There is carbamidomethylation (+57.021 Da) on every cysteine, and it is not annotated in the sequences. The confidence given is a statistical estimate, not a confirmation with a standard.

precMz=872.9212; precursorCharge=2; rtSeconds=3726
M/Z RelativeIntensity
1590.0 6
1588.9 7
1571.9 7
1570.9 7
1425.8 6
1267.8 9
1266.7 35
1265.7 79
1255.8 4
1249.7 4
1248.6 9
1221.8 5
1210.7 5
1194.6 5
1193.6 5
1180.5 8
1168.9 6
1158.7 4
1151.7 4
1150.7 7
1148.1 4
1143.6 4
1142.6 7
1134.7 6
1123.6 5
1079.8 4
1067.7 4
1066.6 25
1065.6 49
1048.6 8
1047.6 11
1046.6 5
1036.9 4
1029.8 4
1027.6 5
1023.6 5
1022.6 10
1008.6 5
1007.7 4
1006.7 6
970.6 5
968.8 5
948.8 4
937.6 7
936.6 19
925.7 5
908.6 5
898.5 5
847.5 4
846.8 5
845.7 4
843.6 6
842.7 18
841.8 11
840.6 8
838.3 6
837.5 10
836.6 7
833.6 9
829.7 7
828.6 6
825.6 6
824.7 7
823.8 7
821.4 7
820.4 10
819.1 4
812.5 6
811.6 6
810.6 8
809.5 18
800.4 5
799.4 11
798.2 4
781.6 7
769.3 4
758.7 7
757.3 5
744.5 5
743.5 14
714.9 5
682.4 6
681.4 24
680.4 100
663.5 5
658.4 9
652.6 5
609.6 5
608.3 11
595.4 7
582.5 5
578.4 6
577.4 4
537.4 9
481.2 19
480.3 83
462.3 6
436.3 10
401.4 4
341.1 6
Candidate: MKGLIDEVNQDFTGR plus a sodium ion in place of a proton (+21.982 Da), site not determined
Confidence: fairly confident, 90%
Assignments: 480.3 y(4) | 595.4 y(5) | 837.5 y(7) | 936.6 y(8) | 1065.6 y(9) | 658.4 y(11)++ | 714.9 y(12)++ | 743.5 y(13)++ | 680.4 b(6) | 809.5 b(7) | 908.6 b(8) | 1022.6 b(9) | 1150.7 b(10) | 1265.7 b(11) | 1570.9 b(14) | 462.3 y(4)-H2O | 577.4 y(5)-H2O | 578.4 y(5)-NH3 | 820.4 y(7)-NH3 | 1047.6 y(9)-H2O | 663.5 b(6)-NH3 | 1248.6 b(11)-NH3 | 481.2 y(4) isotope | 681.4 b(6) isotope | 810.6 b(7) isotope | 838.3 y(7) isotope | 937.6 y(8) isotope | 1023.6 b(9) isotope | 1066.6 y(9) isotope | 1151.7 b(10) isotope | 1249.7 b(11)-NH3 isotope | 1266.7 b(11) isotope | 1571.9 b(14) isotope

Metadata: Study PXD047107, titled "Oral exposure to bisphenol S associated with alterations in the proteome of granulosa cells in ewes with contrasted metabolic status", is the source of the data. Material from Ovis aries was analysed. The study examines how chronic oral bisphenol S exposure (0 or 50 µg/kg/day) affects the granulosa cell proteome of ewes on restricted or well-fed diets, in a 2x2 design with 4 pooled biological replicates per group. The sample: strain: Ile-de-France; material: granulosa cells from preovulatory follicles; fraction: gel band 2. Cleavage enzyme: trypsin. For these measurements the instrument was LTQ Orbitrap Velos. Expect fragment mass errors of up to 0.5 m/z.